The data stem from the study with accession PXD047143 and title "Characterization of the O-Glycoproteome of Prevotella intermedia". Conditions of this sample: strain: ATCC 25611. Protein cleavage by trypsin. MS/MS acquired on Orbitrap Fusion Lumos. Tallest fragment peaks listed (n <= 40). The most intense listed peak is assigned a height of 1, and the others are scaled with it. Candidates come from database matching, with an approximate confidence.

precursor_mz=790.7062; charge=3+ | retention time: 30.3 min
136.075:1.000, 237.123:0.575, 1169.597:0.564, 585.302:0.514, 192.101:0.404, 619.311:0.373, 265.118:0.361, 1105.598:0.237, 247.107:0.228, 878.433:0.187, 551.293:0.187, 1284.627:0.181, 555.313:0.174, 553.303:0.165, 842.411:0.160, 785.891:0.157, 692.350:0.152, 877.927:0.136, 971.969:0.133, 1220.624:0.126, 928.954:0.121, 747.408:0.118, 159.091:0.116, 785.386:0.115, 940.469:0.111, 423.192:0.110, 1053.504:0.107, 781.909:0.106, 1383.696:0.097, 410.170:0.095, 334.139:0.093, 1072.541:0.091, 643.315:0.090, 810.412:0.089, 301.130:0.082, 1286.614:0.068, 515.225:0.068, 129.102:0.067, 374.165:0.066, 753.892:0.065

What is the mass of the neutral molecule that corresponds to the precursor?
2369.097 Da = 3 × (m/z − 1.00728).

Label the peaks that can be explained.
y3 423.192, y5 619.311, y6 747.408, y9 1072.541, y10 1169.597, y10++ 585.302, y11 1284.627, y12 1383.696, y12++ 692.350, y13++ 785.386, y14++ 842.411, y15++ 877.927, y17++ 971.969, y18++ 1053.504, b2 265.118, y1-H2O 129.102, y5-CH4SO 555.313, y10-CH4SO 1105.598, y10-CH4SO++ 553.303, y11-CH4SO 1220.624, y14-CH4SO++ 810.412, b2-H2O 247.107, b3-H2O 410.170, a2 237.123, int NW 301.130, int STAN 374.165, int NWVD 515.225, int PSTHK 551.293, Y immonium 136.075, W immonium 159.091, y13++ iso1 785.891, y15++ iso1 878.433

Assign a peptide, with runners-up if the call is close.
1. YTYSTANWVDPSTHKPVM(ox)EK [confident]

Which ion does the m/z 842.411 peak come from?
Peak at m/z 842.411, assigned y14++: the last 14 residues (NWVDPSTHKPVMEK), charge 2+.

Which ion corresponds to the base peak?
The signal at m/z 136.075 is annotated Y immonium: the immonium ion of tyrosine.

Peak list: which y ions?
y3, y5, y6, y9, y10, y11, y12, y13, y14, y15, y17 and y18.

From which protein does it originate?
Fibronectin type-III domain-containing protein (CTM50_10130, A0A2D3NDB9), residues 568 to 587; number of other genes with the same peptide: 13.